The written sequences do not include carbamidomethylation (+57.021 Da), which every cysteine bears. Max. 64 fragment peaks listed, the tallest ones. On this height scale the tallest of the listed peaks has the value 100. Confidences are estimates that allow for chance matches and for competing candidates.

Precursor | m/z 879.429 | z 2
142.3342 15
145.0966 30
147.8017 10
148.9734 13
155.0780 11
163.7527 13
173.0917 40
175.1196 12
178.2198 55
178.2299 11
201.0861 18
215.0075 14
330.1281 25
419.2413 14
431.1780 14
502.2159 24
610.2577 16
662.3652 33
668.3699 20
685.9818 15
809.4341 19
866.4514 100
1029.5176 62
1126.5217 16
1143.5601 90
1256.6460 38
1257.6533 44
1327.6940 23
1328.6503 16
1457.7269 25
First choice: TAEEALNYGFSGVMLR
Confidence: 99%
Modifications: none
Formula: C77H120N20O25S
Monoisotopic mass: 1756.8454 Da
Bond coverage: 10 of 15
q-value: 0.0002
From protein: NADH dehydrogenase [ubiquinone] iron-sulfur protein 2, mitochondrial (NDUFS2, O75306)
Position in protein: 279-294
Neutral mass: 1756.843 Da
Termini: one end was not made by the enzyme
Identified fragments: a(2) at 145.0966, b(2) at 173.0917, y(1) at 175.1196, internal AE at 201.0861, internal AEE at 330.1281, y(3) at 419.2413, b(4) at 431.1780, b(5) at 502.2159, y(6) at 662.3652, y(7) at 809.4341, y(8) at 866.4514, y(9) at 1029.5176, y(10)-NH3 at 1126.5217, y(10) at 1143.5601, y(11) at 1256.6460, y(11) isotope at 1257.6533, y(12) at 1327.6940

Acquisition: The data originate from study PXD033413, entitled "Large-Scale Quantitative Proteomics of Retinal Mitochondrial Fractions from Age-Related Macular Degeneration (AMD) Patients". Sample from Homo sapiens. Recorded for this sample: material: retinal pigment epithelium, organelle-enriched fraction; clinical group: no AMD (Minnesota Grading System stage 1). Proteins were proteolysed with trypsin. Recorded on Orbitrap Fusion Lumos.